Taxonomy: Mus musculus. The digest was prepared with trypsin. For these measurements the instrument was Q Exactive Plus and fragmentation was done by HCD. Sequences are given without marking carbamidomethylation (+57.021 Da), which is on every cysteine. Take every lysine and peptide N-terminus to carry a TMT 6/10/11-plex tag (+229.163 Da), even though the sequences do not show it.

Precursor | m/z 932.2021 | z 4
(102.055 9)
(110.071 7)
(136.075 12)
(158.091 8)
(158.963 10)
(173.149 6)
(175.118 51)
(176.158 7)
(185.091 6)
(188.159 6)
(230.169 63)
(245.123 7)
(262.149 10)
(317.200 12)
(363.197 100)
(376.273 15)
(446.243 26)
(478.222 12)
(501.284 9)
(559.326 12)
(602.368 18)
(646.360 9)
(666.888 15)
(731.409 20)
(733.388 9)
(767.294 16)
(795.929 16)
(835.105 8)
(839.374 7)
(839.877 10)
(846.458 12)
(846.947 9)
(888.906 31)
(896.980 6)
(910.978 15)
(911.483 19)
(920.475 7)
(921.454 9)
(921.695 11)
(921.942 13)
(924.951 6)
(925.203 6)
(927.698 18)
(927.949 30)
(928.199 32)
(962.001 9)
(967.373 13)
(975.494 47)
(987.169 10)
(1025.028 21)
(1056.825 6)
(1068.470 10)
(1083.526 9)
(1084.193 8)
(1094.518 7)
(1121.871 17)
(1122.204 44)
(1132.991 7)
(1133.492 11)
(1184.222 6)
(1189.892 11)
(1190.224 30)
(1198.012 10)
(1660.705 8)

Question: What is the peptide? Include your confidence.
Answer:
- SELSSLKEEETEEVPSLRQEAECEDTSR	99%

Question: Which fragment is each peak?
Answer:
102.055,immonium E
158.091,y_1-NH3
175.118,y_1
185.091,int(PS)
230.169,cleaved tag
245.123,y_2-NH3
262.149,y_2
317.200,b_1
363.197,y_3
446.243,b_2
478.222,y_4
559.326,b_3
602.368,b_7(2+)
646.360,b_4
666.888,b_8(2+)
731.409,b_9(2+)
733.388,b_5
767.294,y_6
795.929,b_10(2+)
839.374,y_14(2+)
839.877,y_14(2+) 13C
846.458,b_11(2+)
888.906,y_15(2+)
910.978,b_12(2+)
911.483,b_12(2+) 13C
920.475,b_20(3+)
927.698,precursor-H2O(4+)
927.949,precursor-NH3(4+)
928.199,precursor-NH3(4+) 13C
967.373,y_8
975.494,b_13(2+)
987.169,b_22(3+)
1025.028,b_14(2+)
1068.470,y_18(2+)
1083.526,b_24(3+)
1121.871,b_25(3+)
1122.204,b_25(3+) 13C
1132.991,y_19(2+)
1133.492,y_19(2+) 13C
1660.705,y_14-NH3

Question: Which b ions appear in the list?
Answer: b1, b2, b3, b4, b5, b7, b8, b9, b10, b11, b12, b13, b14, b20, b22, b24 and b25.